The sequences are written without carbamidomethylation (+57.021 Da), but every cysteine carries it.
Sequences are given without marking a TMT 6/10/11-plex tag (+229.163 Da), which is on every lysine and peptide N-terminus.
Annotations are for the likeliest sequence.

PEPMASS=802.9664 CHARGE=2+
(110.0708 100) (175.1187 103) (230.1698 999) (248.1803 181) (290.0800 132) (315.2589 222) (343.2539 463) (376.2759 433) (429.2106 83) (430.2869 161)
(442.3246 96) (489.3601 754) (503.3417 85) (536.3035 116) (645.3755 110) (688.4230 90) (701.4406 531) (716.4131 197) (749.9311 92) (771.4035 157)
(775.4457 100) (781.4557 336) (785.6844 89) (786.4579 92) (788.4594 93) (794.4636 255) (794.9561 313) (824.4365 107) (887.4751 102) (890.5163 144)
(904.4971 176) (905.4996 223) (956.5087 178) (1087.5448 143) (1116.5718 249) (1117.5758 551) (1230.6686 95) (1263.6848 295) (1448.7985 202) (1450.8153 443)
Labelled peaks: 230.1698 = intact tag, 315.2589 = a1, 343.2539 = b1, 376.2759 = y1, 430.2869 = b2, 489.3601 = y2, 503.3417 = a3, 645.3755 = b4, 688.4230 = a5, 701.4406 = y4, 716.4131 = b5, 887.4751 = b7-17, 904.4971 = b7, 1116.5718 = b9
Call: LSTNASTPDLK
ID confidence: very high, 99%
Modified residues: only the fixed ones
Elemental formula: C64[13C]8H123N15[15N]2O23
Calculated monoisotopic mass: 1603.9187 Da
Precursor error: -0.3 ppm
Matched intensity: 49%
Bond coverage: 7 of 10
From protein: Microtubule-associated protein (MAP4, A0ABI8AQJ9)
Position in protein: 2030-2040
Organism: Felis catus
Measured neutral mass: 1603.918 Da
Stretches of unproven order: T3-N4, S6-T7, P8-D9

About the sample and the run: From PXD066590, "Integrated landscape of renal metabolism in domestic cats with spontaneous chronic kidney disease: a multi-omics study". Taxon: Felis catus. Conditions of this sample: material: kidney cortex. For digestion, trypsin was used. Instrument | Orbitrap Fusion Lumos.